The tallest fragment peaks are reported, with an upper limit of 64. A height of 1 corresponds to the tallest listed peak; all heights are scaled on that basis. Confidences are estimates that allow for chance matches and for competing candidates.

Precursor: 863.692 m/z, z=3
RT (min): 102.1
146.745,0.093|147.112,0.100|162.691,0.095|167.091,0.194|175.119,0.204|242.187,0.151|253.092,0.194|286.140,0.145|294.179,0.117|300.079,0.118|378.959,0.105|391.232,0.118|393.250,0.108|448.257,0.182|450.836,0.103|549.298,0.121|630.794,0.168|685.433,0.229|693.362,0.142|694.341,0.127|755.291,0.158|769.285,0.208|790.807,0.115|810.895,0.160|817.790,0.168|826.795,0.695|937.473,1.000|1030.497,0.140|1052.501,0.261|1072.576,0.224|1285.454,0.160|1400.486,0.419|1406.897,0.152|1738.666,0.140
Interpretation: DSDYSH[+57.0215]GFGFDDHDPFGSTGPFK, probability 0.20; DSDYSHGFGFDDH[+57.0215]DPFGSTGPFK, probability 0.10; none of these, probability 0.70
Localization is not certain.
Observed mass: 2588.054 Da
Assignments, taking the likeliest candidate:
147.112	y1
294.179	y2
391.232	y3
448.257	y4
549.298	y5
693.362	y7
937.473	y9
1052.501	y10
1285.454	b11
1400.486	b12
769.285	b13 2+
826.795	b14 2+
300.079	b3-H2O
817.790	b14-H2O 2+
253.092	DH internal

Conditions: The sample originates from Arabidopsis thaliana. The protein sample was treated with trypsin for digestion.